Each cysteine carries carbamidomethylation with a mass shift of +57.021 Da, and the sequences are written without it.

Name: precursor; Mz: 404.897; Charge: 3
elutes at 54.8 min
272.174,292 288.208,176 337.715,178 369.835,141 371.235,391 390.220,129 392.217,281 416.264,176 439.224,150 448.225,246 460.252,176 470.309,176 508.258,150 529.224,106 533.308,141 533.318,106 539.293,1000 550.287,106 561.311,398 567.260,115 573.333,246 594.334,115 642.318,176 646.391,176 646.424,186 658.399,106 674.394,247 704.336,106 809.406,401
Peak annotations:
392.22 y4
539.29 y5 +F
448.23 b3 +YRQ
561.31 b4 +L
674.39 b5 +L
533.32 a4
Match: YRQLLFTSGK
Confidence in the match: good
Chemical formula: C56H89N15O15 | Monoisotopic mass: 1211.6663 Da | Species: Fasciola hepatica

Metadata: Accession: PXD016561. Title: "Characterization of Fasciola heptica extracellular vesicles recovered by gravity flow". Organism of origin: Fasciola hepatica. Recorded for this sample: material: extracellular vesicles from excretory-secretory products; time: adult stage, 5 h culture; extract: gravity flow dialysis isolation. The proteins were cleaved with trypsin.